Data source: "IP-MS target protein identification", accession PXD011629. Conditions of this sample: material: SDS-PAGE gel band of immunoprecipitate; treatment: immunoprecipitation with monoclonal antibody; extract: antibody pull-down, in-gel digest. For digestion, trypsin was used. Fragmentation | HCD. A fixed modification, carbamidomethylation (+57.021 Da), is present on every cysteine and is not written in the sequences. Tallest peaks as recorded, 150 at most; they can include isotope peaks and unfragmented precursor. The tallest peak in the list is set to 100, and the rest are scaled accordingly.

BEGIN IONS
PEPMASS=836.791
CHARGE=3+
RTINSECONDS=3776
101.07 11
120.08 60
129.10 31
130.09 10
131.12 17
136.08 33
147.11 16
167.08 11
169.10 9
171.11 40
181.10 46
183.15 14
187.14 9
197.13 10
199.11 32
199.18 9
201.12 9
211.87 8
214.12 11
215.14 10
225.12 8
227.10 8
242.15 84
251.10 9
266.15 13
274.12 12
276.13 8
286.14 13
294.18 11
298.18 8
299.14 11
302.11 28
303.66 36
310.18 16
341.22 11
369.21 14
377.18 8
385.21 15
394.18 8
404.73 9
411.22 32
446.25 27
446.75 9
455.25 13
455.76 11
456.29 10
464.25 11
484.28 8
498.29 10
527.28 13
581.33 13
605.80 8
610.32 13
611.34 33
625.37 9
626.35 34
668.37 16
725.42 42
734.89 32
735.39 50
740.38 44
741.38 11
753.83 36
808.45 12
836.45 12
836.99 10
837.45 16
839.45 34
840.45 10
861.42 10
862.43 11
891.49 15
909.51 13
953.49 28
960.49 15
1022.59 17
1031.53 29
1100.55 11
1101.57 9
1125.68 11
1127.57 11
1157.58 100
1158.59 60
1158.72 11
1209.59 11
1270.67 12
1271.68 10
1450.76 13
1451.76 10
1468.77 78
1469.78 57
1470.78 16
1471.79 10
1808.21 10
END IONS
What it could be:
1. LQVGEVVTTIPTIGFNVETVTYK	secure, 99%
Molecular formula: C115H186N26O36
Cleavages seen: 15 of 22
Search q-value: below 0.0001
Observed mass: 2507.351 Da
Matched peaks: 101.07 -> imm. Q, 120.08 -> imm. F, 129.10 -> y1-H2O+, 130.09 -> y1-NH3+, 136.08 -> imm. Y, 147.11 -> y1+, 171.11 -> internal-IG, 181.10 -> internal-PT-H2O, 187.14 -> internal-TI-CO, 197.13 -> internal-TI-H2O, 199.11 -> internal-PT, 201.12 -> internal-VT, 214.12 -> internal-NV, 215.14 -> internal-TI, 225.12 -> b2-NH3+, 242.15 -> b2+, 286.14 -> internal-VGE, 310.18 -> y2+, 341.22 -> b3+, 369.21 -> internal-PTIG, 385.21 -> internal-VGEV, 411.22 -> y3+, 527.28 -> b5+, 611.34 -> y5+, 626.35 -> b6+, 725.42 -> b7+, 734.89 -> y13++, 735.39 -> y13++ isotope, 740.38 -> y6+, 741.38 -> y6+ isotope, 808.45 -> b8-H2O+, 839.45 -> y7+, 840.45 -> y7+ isotope, 909.51 -> b9-H2O+, 953.49 -> y8+, 1022.59 -> b10-H2O+, 1157.58 -> y10+, 1158.59 -> y10+ isotope, 1270.67 -> y11+, 1271.68 -> y11+ isotope, 1450.76 -> y13-H2O+, 1451.76 -> y13-H2O+ isotope, 1468.77 -> y13+, 1469.78 -> y13+ isotope, 1470.78 -> y13+ 2nd isotope, 1471.79 -> y13+ 3rd isotope